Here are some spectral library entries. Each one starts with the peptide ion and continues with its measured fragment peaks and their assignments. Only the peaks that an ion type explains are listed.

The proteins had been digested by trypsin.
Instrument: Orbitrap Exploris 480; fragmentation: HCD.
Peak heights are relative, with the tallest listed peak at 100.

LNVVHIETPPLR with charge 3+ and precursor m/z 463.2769
{102.056, 11} <immonium E>
{110.072, 45} <immonium H>
{175.120, 33} <y1>
{200.141, 12} <a2>
{211.109, 19} <b2-NH3>
{228.135, 35} <b2>
{241.659, 21} <y4++>
{336.205, 27} <internal VVH>
{385.257, 35} <y3>
{450.248, 13} <internal NVVH>
{465.284, 9} <y4-NH3>
{472.771, 9} <y8-H2O++>
{481.776, 100} <y8++>
{531.311, 24} <y9++>
{546.308, 13} <b5-NH3>
{563.331, 24} <b5>
{580.845, 19} <y10++>
{583.357, 38} <y5>
{629.359, 20} <y11-NH3++>
{637.868, 43} <y11++>
{712.402, 96} <y6>
{788.435, 11} <b7-NH3>
{825.487, 91} <y7>
{962.544, 43} <y8>
{1061.612, 10} <y9>
Match confidence: very high

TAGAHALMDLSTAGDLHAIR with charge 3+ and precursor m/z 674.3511
{104.054, 9} <immonium M>
{110.072, 28} <immonium H>
{145.098, 19} <a2>
{173.093, 17} <b2>
{175.120, 24} <y1>
{201.125, 8} <internal LS>
{248.656, 15} <y4++>
{305.198, 10} <y5++>
{359.242, 23} <y3>
{391.222, 17} <y7++>
{426.741, 25} <y8++>
{434.704, 20} <b9++>
{438.211, 9} <b5>
{477.262, 27} <y9++>
{491.245, 10} <b10++>
{496.302, 33} <y4>
{509.249, 20} <b6>
{520.781, 13} <y10++>
{525.757, 13} <b11-H2O++>
{576.281, 12} <b12-H2O++>
{609.391, 29} <y5>
{616.986, 8} <y18+++>
{622.337, 17} <b7>
{724.409, 17} <y6>
{753.379, 16} <b8>
{781.436, 100} <y7>
{850.400, 8} <b9-H2O>
{852.474, 72} <y8>
{868.404, 94} <b9>
{953.523, 48} <y9>
{981.487, 34} <b10>
{1040.544, 33} <y10>
{1050.515, 23} <b11-H2O>
{1068.517, 13} <b11>
Match confidence: very high

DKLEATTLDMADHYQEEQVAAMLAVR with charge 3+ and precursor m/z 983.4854
{110.072, 20} <immonium H>
{136.077, 9} <immonium Y>
{175.121, 17} <y1>
{226.120, 52} <b2-H2O>
{244.130, 47} <b2>
{339.205, 35} <b3-H2O>
{357.215, 38} <b3>
{486.260, 30} <b4>
{557.295, 21} <b5>
{589.344, 10} <y5>
{658.346, 14} <b6>
{660.394, 18} <y6>
{721.335, 9} <b13++>
{731.425, 54} <y7>
{802.872, 9} <b14++>
{822.922, 22} <y14++>
{830.499, 17} <y8>
{866.898, 25} <b15++>
{872.489, 10} <b8>
{880.431, 14} <y15++>
{915.962, 13} <y16++>
{958.563, 21} <y9>
{977.482, 32} <prec-H2O+++>
{981.471, 31} <y17++>
{1038.978, 15} <y18++>
{1039.478, 30} <y18++ iso1>
{1059.974, 14} <b18++>
{1087.593, 28} <y10>
{1095.502, 44} <y19++>
{1146.052, 57} <y20++>
{1196.572, 77} <y21++>
{1216.636, 23} <y11>
{1223.594, 18} <y22-NH3++>
{1232.088, 100} <y22++>
{1287.613, 26} <y23-H2O++>
{1296.624, 79} <y23++>
{1304.628, 14} <b12>
{1344.675, 48} <y12>
{1353.153, 61} <y24++>
{1507.769, 28} <y13>
Match confidence: very high

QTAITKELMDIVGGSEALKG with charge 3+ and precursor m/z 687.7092
{101.072, 7} <a1>
{104.053, 9} <immonium M>
{129.103, 34} <internal VG-CO>
{157.099, 4} <internal VG>
{202.121, 5} <a2>
{204.135, 18} <y2>
{212.104, 9} <b2-H2O>
{230.116, 10} <b2>
{242.188, 6} <internal LK>
{247.077, 4} <internal MD>
{283.143, 4} <b3-H2O>
{301.152, 4} <b3>
{317.221, 8} <y3>
{360.161, 4} <internal LMD>
{388.258, 5} <y4>
{396.225, 5} <b4-H2O>
{397.212, 6} <b4-NH3>
{472.279, 4} <internal ITKE>
{498.253, 7} <b5-NH3>
{557.287, 20} <b10-H2O++>
{566.297, 8} <b10++>
{604.336, 4} <y6>
{613.832, 6} <b11-H2O++>
{614.324, 11} <b11-NH3++>
{643.349, 4} <y7-H2O>
{661.354, 12} <y7>
{682.036, 8} <prec-NH3+++>
{718.374, 100} <y8>
{755.400, 8} <b7-NH3>
{817.446, 46} <y9>
{824.437, 4} <y16++>
{868.472, 9} <b8-NH3>
{885.500, 4} <b8>
{916.500, 6} <y18++>
{930.525, 9} <y10>
{1045.556, 12} <y11>
{1113.578, 5} <b10-H2O>
{1114.556, 28} <b10-NH3>
{1131.580, 12} <b10>
{1176.601, 5} <y12>
{1227.626, 6} <b11-NH3>
{1244.655, 4} <b11>
Match confidence: very high

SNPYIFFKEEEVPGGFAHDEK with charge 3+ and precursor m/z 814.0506
{102.056, 4} <immonium E>
{115.051, 4} <internal GG>
{120.081, 5} <immonium F>
{129.103, 12} <y1-H2O>
{136.076, 5} <immonium Y>
{147.114, 5} <y1>
{185.057, 6} <b2-NH3>
{202.083, 21} <b2>
{233.130, 14} <internal PY-CO>
{258.145, 5} <y2-H2O>
{261.125, 15} <internal PY>
{276.156, 8} <y2>
{299.137, 4} <b3>
{374.211, 9} <internal PYI>
{391.184, 4} <y3>
{434.207, 5} <a4>
{445.173, 5} <b4-NH3>
{462.201, 8} <b4>
{470.223, 5} <y9-H2O++>
{479.227, 71} <y9++>
{516.232, 4} <internal KEEE>
{521.278, 4} <internal PYIF>
{528.245, 10} <y4>
{567.271, 5} <internal PGGFAH>
{575.281, 4} <b5>
{599.276, 7} <y5>
{668.349, 4} <internal PYIFF>
{722.352, 4} <b6>
{786.370, 5} <y14++>
{803.372, 8} <y7>
{808.057, 9} <prec-H2O+++>
{808.376, 17} <prec-NH3+++>
{859.909, 4} <y15++>
{860.395, 23} <y8>
{933.443, 8} <y16++>
{939.429, 7} <y9-H2O>
{957.448, 100} <y9>
{989.984, 7} <y17++>
{1056.515, 6} <y10>
{1071.529, 4} <y18++>
{1120.058, 12} <y19++>
{1120.550, 18} <y19++ iso1>
{1185.569, 6} <y11>
{1384.654, 10} <b11>
Match confidence: high